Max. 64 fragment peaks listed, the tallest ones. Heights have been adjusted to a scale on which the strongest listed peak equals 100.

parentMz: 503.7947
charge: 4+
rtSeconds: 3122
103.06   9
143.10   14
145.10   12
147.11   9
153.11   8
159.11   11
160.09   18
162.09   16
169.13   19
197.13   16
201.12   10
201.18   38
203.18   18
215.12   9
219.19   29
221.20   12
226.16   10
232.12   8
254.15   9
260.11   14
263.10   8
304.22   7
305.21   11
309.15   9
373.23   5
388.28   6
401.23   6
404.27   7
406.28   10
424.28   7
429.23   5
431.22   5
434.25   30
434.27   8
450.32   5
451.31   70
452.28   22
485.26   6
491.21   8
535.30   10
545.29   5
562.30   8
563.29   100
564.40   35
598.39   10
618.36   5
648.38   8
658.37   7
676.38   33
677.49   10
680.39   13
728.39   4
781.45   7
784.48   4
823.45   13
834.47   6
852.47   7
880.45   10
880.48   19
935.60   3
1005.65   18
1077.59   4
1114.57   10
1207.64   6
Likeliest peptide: (itraq8)-EEIFGPVMQILK(itraq8)
Posterior probability: 0.99
Modifications: an iTRAQ 8-plex tag on the N-terminus and an iTRAQ 8-plex tag on K12
Calculated monoisotopic mass: 2011.1637 Da
Matched intensity: 43%
Backbone bonds with an ion: 9 of 11
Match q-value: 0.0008
Source protein: Aldehyde dehydrogenase, mitochondrial (Aldh2, P47738)
Measured neutral mass: 2011.150 Da
Fragment ions: {"y1(2+)": 226.16, "MQ internal": 260.11, "b1": 434.25, "y1": 451.31, "a2": 535.30, "b2-18": 545.29, "b2": 563.29, "y2": 564.40, "a3": 648.38, "b3-18": 658.37, "b3": 676.38, "y3": 677.49, "y11-17(2+)": 781.45, "b4": 823.45, "b5": 880.48, "b8": 1207.64}

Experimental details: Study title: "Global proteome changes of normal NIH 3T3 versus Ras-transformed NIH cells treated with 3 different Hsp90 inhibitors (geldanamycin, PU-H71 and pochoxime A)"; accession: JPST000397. Sample species: Mus musculus. Recorded for this sample: material: cultured fibroblast cells; time: 24 h treatment; medium: DMEM with 10% fetal bovine serum; mixed in run: normal NIH-3T3 and Ras-transformed NIH-3T3 cells treated with vehicle (DMSO), geldanamycin, PU-H71 or pochoxime A. Peptides were produced with trypsin as the protease. Data were collected on TripleTOF 5600.